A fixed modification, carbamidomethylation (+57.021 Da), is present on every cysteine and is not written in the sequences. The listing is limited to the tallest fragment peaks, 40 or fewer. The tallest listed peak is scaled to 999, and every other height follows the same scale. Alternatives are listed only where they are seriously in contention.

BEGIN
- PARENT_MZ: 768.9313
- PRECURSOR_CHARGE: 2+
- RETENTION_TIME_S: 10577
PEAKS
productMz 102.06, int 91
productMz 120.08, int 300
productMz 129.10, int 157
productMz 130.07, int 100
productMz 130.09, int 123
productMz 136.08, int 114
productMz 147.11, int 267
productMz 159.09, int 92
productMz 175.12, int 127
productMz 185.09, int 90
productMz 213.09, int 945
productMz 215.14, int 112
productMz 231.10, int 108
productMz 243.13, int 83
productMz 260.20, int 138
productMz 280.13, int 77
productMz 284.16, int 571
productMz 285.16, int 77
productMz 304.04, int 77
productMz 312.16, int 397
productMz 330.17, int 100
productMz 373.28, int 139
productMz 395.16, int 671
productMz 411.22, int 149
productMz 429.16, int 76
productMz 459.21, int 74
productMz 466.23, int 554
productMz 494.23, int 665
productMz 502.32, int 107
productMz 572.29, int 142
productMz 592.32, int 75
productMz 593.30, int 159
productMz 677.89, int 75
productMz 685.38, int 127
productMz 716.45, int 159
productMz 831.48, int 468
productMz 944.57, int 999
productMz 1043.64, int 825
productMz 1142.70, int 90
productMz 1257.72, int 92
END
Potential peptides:
1. [Gln->pyro-Glu]-QAPDVVLDTLELLK (confident)
PTMs: cyclisation to pyroglutamate on the N-terminus
Theoretical neutral mass: 1535.8447 Da
Error: +2.2 ppm
Intensity explained: 80%
Backbone bonds with an ion: 11 of 13
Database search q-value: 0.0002
From protein: SLIT-ROBO Rho GTPase-activating protein 3 (SRGAP3, A0A1D5PJ10)
Organism: Gallus gallus
Precursor neutral mass: 1535.848 Da
Residues the ladder does not order: Q1-A2, T9-L10
Fragment matches:
mz,ion
147.11,y1
260.20,y2
373.28,y3
502.32,y4
716.45,y6
831.48,y7
944.57,y8
1043.64,y9
1142.70,y10
1257.72,y11
677.89,y12^2
280.13,b3
395.16,b4
494.23,b5
593.30,b6
129.10,y1-18
130.09,y1-17
466.23,a5
185.09,internal-PD-28
213.09,internal-PD
215.14,internal-TL
243.13,internal-LE
312.16,internal-PDV
330.17,internal-LDT
411.22,internal-PDVV
459.21,internal-DTLE
102.06,immonium E

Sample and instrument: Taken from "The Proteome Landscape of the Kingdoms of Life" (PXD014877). Conditions of this sample: organism: Gallus gallus; fraction: high-pH fraction 7. enzyme=trypsin. Tandem mass spectra were obtained on Q Exactive by means of HCD fragmentation.